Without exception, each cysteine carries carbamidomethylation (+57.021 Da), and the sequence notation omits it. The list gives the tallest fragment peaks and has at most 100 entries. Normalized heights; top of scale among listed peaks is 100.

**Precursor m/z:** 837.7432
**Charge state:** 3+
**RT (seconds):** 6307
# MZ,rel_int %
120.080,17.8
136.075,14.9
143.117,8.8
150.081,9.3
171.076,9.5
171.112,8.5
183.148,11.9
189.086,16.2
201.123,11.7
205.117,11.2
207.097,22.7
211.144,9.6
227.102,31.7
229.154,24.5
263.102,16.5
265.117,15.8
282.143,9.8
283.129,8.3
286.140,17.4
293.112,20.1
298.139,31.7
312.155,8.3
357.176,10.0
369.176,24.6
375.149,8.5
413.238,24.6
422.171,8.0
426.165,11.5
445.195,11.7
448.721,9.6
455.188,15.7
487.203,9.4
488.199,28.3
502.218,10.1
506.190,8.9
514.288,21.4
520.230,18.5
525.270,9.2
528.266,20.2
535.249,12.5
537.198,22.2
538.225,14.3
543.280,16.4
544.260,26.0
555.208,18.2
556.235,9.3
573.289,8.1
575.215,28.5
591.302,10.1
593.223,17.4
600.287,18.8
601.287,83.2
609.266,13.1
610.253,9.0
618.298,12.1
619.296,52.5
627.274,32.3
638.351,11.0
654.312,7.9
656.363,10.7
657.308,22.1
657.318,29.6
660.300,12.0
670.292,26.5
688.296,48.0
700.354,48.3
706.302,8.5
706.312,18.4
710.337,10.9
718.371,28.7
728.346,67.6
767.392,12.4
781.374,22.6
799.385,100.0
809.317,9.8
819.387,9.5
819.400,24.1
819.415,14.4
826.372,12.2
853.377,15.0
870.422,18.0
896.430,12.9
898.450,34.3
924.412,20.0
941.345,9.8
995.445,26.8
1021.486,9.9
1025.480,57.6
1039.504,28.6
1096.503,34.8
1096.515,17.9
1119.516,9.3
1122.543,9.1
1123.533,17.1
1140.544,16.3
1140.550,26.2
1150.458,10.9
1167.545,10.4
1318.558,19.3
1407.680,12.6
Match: TTTPIPNNETAPEAAPSTIEEAAVS (tentative, 60%); alternatively other (tentative, 40%)
Fragment annotation: 205.117: y2, 286.140: b3-H2O, 514.288: b5, 700.354: y7-H2O, 718.371: y7, 819.415: y8, 1122.543: b11-H2O, 1123.533: b11-NH3, 1140.550: b11

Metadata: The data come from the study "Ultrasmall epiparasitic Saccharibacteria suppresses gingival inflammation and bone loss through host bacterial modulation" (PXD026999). This sample is of Schaalia odontolytica origin. Recorded for this sample: material: cell wall; medium: brain heart infusion (BHI) broth; time: 24 h growth; extract: mutanolysin-released cell wall proteins. Protein digestion was performed with trypsin. The measurements were made on Orbitrap Fusion.